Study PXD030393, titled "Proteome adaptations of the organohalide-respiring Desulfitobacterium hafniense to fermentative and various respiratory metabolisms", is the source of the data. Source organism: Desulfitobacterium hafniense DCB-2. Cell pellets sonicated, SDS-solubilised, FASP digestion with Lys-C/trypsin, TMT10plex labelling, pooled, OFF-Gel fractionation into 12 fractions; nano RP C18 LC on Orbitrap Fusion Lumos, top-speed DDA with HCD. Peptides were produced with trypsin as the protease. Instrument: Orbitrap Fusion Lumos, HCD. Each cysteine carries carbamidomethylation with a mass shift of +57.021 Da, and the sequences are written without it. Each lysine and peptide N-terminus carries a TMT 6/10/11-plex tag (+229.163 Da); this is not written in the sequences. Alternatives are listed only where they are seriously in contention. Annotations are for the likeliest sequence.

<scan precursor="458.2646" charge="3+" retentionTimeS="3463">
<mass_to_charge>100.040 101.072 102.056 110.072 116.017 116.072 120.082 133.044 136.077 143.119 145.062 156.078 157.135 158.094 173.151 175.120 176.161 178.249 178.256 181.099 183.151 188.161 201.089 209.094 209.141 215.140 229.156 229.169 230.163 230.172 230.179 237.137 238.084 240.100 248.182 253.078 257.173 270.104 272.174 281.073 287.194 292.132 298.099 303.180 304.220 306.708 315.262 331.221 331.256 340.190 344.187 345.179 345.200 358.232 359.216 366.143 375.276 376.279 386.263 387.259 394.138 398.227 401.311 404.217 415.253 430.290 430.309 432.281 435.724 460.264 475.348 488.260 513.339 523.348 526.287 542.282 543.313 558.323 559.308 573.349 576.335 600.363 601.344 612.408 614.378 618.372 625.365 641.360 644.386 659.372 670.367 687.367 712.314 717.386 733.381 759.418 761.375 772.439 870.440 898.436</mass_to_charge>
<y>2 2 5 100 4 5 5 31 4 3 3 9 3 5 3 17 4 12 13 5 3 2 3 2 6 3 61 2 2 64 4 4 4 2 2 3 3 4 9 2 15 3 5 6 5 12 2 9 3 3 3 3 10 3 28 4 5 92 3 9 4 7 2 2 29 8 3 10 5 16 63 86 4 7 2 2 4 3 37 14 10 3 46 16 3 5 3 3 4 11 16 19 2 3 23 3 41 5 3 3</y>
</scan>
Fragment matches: 376.279 [y1 +K], 475.348 [y2 +V], 612.408 [y3 +H], 306.708 [y3^2], 772.439 [y4 +C], 359.216 [b1 +E], 488.260 [b2 +E], 601.344 [b3 +I], 761.375 [b4 +C], 898.436 [b5 +H], 331.221 [a1], 460.264 [a2], 573.349 [a3], 733.381 [a4], 870.440 [a5], 209.141 [int. HV-CO], 237.137 [int. HV], 270.104 [int. CH-CO], 298.099 [int. CH], 102.056 [E immonium], 110.072 [H immonium], 133.044 [C(cam) immonium], 230.172 [whole tag]
Match: EEICHVK, very high
Mods: only the fixed ones; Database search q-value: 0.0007; Protein: Sugar fermentation stimulation protein homolog (sfsA, B8FZM2); Position in protein: 28-34; Measured neutral mass: 1371.772 Da